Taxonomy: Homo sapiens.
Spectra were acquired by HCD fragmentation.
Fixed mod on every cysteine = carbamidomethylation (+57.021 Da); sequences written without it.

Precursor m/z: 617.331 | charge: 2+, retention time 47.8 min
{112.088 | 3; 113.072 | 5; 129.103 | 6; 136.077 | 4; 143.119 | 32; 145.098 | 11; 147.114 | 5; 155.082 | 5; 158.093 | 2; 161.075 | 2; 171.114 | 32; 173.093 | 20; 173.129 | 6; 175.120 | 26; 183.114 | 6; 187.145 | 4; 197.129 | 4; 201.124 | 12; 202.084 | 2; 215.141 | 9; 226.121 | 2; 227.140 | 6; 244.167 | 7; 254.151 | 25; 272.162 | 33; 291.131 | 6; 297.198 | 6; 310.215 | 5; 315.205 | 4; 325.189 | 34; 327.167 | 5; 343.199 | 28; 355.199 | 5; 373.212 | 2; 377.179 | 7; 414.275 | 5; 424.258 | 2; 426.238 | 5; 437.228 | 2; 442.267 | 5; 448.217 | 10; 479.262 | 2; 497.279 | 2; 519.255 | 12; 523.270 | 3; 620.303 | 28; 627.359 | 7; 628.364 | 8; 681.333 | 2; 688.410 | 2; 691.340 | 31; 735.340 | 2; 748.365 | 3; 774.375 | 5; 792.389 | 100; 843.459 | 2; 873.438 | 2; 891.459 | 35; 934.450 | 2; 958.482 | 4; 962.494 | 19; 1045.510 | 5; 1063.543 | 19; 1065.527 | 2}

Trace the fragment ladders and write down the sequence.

From precursor m/z 617.331 and charge 2+, the neutral mass comes to 1232.647 Da.

Starting from water plus a proton (19.018), the y series reads from the C-terminus:
y1 175.120: +156.102 = R
y3 377.179: +202.059 = a gap consistent with A + M, or D + S
y4 448.217: +71.038 = A
y5 519.255: +71.038 = A
y6 620.303: +101.048 = T
y7 691.340: +71.037 = A
y8 792.389: +101.049 = T
y9 891.459: +99.070 = V
y10 962.494: +71.035 = A
y11 1063.543: +101.049 = T
MH+ exceeds the last y ion by 170.11, corresponding to a gap consistent with A + V, or G + L/I

The b ions, taken from the N-terminus, build up from a proton (1.007):
b2 171.114: +170.107 = a gap consistent with A + V, or G + L/I
b3 272.162: +101.048 = T
b4 343.199: +71.037 = A
b5 442.267: +99.068 = V

Combined: <gap 170.107>TAVTATAA<gap 202.059>R. These steps give only the mass of each gap.

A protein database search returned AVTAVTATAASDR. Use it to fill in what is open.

AV accounts for the 170.107 gap (calc. 170.106).
SD accounts for the 202.059 gap (calc. 202.059).
Peptide mass: 1232.636 Da (calculated).

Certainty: 0.99
Fragment matches:
112.088  imm. R-NH3
143.119  a2
145.098  int. TA-CO
155.082  int. TA-H2O
158.093  y1-NH3
171.114  b2
173.093  int. TA
173.129  int. VT-CO
175.120  y1
183.114  int. VT-H2O
201.124  int. VT
244.167  a3
254.151  b3-H2O
272.162  b3
315.205  a4
325.189  b4-H2O
343.199  b4
373.212  int. TAVT
377.179  y3
414.275  a5
424.258  b5-H2O
437.228  y9-H2O(2+)
442.267  b5
448.217  y4
519.255  y5
523.270  y11-H2O(2+)
620.303  y6
691.340  y7
774.375  y8-H2O
792.389  y8
891.459  y9
962.494  y10
1063.543  y11